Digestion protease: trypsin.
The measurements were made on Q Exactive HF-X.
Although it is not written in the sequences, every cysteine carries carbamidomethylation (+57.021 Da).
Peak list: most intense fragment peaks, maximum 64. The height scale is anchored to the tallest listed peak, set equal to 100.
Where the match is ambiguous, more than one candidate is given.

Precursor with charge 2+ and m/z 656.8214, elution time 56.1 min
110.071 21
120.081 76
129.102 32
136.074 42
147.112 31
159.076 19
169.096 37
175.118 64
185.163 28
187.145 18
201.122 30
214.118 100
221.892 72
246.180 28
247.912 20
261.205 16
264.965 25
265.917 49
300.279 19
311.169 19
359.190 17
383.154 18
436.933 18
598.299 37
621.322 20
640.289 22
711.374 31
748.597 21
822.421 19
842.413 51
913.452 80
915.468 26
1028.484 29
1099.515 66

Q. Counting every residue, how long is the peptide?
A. Number of residues: 11.

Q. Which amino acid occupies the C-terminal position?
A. R (arginine).

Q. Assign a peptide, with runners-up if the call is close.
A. VNADAMLEFFR (confidence 99%)

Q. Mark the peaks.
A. 175.12 is y1, 598.30 is y4, 711.37 is y5, 842.41 is y6, 913.45 is y7, 1028.48 is y8, 1099.52 is y9, 214.12 is b2, 383.15 is b4-NH3, 120.08 is imm F

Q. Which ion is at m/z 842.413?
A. At m/z 842.413 the ion is y6, which denotes the last 6 residues (MLEFFR), charge 1+.

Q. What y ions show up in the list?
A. y1, y4, y5, y6, y7, y8 and y9.